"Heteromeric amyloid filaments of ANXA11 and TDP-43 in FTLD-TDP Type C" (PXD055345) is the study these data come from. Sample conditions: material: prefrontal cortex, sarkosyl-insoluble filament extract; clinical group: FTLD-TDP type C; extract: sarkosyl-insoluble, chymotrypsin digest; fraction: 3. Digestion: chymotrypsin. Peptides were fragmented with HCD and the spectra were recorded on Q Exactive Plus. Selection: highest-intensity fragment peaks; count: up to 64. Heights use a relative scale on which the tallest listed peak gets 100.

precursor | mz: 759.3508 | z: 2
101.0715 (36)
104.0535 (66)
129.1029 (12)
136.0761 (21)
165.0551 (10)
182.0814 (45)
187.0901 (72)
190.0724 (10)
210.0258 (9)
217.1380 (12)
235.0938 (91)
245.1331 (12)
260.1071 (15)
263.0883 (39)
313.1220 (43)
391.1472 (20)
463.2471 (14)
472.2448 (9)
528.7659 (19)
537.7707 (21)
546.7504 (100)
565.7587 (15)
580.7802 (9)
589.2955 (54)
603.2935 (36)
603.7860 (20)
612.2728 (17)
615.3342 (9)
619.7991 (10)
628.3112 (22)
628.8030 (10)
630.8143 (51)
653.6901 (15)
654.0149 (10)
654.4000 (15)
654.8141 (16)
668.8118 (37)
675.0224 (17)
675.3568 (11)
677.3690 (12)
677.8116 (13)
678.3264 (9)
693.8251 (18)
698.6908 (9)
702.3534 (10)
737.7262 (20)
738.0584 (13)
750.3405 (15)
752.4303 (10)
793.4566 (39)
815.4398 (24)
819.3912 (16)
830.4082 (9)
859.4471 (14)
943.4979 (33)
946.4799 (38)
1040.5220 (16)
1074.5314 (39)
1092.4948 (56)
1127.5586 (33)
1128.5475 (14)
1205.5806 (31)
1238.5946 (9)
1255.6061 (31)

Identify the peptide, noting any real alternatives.
MMQSGRKGTDIMY
Assignment confidence: near certain, 99%

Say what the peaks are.
imm(Q) (101.0715), imm(M) (104.0535), imm(Y) (136.0761), y1 (182.0814), int(IM-CO) (217.1380), a2 (235.0938), int(IM) (245.1331), int(MQ) (260.1071), b2 (263.0883), y2 (313.1220), b3 (391.1472), b10++ (546.7504), b11++ (603.2935), y11-NH3++ (619.7991), y11++ (628.3112), b12++ (668.8118), y12++ (693.8251), parent-H2O++ (750.3405), b7 (819.3912), y9 (1040.5220), b10 (1092.4948), y10 (1127.5586), b11 (1205.5806), y11-NH3 (1238.5946), y11 (1255.6061)

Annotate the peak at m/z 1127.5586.
mz=1127.5586; ion=y10; description=the last 10 residues (SGRKGTDIMY), charge 1+